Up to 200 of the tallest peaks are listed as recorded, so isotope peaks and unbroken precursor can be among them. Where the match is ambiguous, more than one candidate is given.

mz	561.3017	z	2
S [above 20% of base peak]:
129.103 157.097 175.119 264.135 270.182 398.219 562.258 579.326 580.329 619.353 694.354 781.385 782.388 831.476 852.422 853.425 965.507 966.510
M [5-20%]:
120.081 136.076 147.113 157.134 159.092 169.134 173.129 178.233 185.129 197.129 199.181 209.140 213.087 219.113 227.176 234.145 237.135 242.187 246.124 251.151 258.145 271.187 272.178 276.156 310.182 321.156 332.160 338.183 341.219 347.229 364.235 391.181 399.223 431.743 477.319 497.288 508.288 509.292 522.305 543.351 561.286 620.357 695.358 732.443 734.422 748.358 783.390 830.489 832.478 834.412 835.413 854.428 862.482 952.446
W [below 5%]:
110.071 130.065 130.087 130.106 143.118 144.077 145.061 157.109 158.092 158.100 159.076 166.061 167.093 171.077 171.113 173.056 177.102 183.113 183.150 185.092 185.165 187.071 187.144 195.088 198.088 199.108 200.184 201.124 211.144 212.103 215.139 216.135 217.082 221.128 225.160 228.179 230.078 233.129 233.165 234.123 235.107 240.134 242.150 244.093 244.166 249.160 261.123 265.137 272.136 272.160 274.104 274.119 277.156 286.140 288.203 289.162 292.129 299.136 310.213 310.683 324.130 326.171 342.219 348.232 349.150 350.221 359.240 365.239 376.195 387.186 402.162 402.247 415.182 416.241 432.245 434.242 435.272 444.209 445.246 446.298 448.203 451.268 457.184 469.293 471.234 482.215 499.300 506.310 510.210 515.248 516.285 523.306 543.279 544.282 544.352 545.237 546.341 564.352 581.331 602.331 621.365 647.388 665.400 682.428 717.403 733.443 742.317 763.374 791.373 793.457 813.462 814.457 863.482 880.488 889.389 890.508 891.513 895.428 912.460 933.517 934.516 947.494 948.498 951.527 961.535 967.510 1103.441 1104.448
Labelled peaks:
- y1, 175.119
- y2, 338.183
- y3, 451.268
- y4, 508.288
- y5, 579.326
- y6, 694.354
- y7, 781.385
- y8, 852.422
- y9, 965.507
- b1, 157.097
- b2, 270.182
- b3, 341.219
- b5, 543.279
- b9, 947.494
- y1-H2O, 157.109
- y1-NH3, 158.092
- y2-NH3, 321.156
- y3-NH3, 434.242
- y7-H2O, 763.374
- y8-H2O, 834.412
- a1, 129.103
- a2, 242.187
- internal-GL-CO, 143.118
- internal-LA-CO, 157.134
- internal-AS, 159.076
- internal-GL, 171.113
- internal-LA, 185.129
- internal-DA, 187.071
- internal-AGL, 242.150
- internal-DAG, 244.093
- internal-LY-CO, 249.160
- internal-LAS, 272.160
- internal-ASD, 274.104
- internal-LY, 277.156
- internal-LASD, 387.186
- Imm-Y, 136.076
- a1+i, 130.106
- b2+i, 271.187
- b3+i, 342.219
- y4+i, 509.292
- b5+i, 544.282
- y5+i, 580.329
- y5+2i, 581.331
- y6+i, 695.358
- y7+i, 782.388
- y7+2i, 783.390
- y8-H2O+i, 835.413
- y8+i, 853.425
- y8+2i, 854.428
- b9+i, 948.498
- y9+i, 966.510
- y9+2i, 967.510
Proposed sequence: (carb)-LLASDAGLYR
Probability correct: 85%
Formula: C49H80N14O16
Calculated mass: 1120.5877 Da
Precursor mass error: +1.0 ppm
Bond coverage: 9 of 9
Measured neutral mass: 1120.589 Da
Order not fixed by the main ion series: none

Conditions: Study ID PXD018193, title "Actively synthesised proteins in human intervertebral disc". Sample: Homo sapiens. The study examines newly synthesised proteins in human intervertebral disc tissue to compare young (scoliosis surgery) and aged degenerated discs. Nucleus pulposus and annulus fibrosus explants were cultured ex vivo with heavy arginine and lysine so that only newly made proteins carry the label. Disc explants cultured 7 days in hypoxia with Arg6/Lys4 SILAC medium; pulverised, GuHCl extraction, ethanol precipitation, TCEP/iodoacetamide, Trypsin/LysC digestion; nanoLC C18 50 cm, Orbitrap Fusion Lumos positive DDA HCD. Recorded for this sample: material: nucleus pulposus; treatment: ex vivo explant culture with heavy arginine and lysine in hypoxia (1% oxygen); time: 7 days; medium: arginine- and lysine-free alpha-MEM with 10% dialysed FBS, Arg6 and Lys4. Proteolysis was carried out with trypsin. Peptides were fragmented with HCD and the spectra were recorded on Orbitrap Fusion Lumos.